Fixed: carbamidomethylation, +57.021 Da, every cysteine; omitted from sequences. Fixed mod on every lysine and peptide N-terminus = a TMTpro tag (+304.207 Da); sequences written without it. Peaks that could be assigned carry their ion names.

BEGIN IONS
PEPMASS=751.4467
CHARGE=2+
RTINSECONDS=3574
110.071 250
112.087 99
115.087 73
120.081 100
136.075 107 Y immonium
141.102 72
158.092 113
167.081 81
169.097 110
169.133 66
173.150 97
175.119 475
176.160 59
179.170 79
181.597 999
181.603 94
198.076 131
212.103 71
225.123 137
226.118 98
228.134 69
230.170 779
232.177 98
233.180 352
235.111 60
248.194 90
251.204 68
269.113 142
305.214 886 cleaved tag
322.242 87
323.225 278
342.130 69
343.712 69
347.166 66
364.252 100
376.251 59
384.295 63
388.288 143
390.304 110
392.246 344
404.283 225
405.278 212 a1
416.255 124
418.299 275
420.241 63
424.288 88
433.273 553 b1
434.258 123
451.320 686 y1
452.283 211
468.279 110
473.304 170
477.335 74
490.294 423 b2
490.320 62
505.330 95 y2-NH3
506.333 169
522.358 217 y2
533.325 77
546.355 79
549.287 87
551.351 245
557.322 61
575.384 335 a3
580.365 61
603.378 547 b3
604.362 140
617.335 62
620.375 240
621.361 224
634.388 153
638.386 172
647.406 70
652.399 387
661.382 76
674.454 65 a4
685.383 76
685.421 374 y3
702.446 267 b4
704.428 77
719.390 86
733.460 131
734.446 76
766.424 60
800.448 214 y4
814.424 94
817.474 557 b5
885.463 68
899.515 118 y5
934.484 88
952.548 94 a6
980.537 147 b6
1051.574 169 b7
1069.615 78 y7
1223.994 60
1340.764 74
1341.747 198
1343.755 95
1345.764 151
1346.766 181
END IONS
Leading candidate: QGLVDYAK
Match probability: 99%
Formula: C56[13C]14H114N12[15N]4O19
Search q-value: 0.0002
Source protein: Large ribosomal subunit protein uL10m (Mrpl10, Q3TBW2)
Measured neutral mass: 1500.879 Da
Order not fixed by the main ion series: none

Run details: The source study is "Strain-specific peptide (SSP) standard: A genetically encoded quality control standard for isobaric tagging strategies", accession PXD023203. The sample was prepared from Mus musculus. The sample: material: liver; mixed channels: liver from 8 mouse strains (129S1/SvImJ, A/J, C57BL/6J, CAST/EiJ, NOD/ShiLtJ, NZO/HlLtJ, PWK/PhJ, WSB/EiJ). Digestion was done with trypsin. Data were collected with HCD fragmentation on Orbitrap Eclipse.